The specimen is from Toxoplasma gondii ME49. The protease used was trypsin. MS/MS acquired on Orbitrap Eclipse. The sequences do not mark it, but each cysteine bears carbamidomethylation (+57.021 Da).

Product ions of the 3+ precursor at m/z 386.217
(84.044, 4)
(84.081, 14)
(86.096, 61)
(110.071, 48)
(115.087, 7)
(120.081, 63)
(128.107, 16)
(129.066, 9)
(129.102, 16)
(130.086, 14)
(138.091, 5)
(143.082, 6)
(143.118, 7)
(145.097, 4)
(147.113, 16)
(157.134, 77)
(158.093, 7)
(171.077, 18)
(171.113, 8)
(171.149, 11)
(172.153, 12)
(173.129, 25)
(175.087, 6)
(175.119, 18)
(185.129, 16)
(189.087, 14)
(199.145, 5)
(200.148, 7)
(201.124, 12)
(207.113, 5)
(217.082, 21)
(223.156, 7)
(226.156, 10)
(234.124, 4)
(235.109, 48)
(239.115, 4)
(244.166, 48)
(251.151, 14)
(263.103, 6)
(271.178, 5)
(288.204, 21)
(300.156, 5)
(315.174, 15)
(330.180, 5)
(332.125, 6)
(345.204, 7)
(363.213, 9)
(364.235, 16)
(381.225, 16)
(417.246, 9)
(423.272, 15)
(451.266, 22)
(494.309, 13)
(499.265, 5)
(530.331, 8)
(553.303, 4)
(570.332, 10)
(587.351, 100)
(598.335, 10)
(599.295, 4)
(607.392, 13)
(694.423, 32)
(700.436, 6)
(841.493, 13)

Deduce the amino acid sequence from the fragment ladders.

For the precursor at m/z 386.217 in charge state 3+, the neutral mass is 1155.629 Da.

y ladder as read from the C-terminus, with water plus a proton (19.018) as the base:
y1 147.113: +128.095 = K
y2 244.166: +97.053 = P
y3 381.225: +137.059 = H
y4 494.309: +113.084 = L/I
y5 607.392: +113.083 = L/I
y6 694.423: +87.031 = S
y7 841.493: +147.070 = F
Final y -> MH+: 315.14 = residues not identified by this step

Partial sequence: [gap 315.14]FSLLHPK. Mass does not tell L from I, so L stands for either.

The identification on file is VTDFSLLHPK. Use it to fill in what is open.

- VTD: calculated 315.143, observed 315.14
Peptide mass: 1155.629 Da (calculated).

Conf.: high, 99%
Fragment ions: 120.081 [imm. F] | 86.096 [imm. L/I] | 110.071 [imm. H] | 244.166 [y2] | 694.423 [y6] | 173.129 [a2] | 451.266 [int. SLLH] | 364.235 [int. LLH] | 129.102 [y1-18] | 147.113 [y1] | 381.225 [y3] | 84.081 [imm. K-17] | 130.086 [y1-17] | 841.493 [y7] | 494.309 [y4] | 607.392 [y5] | 201.124 [b2] | 226.156 [y2-18] | 363.213 [y3-18]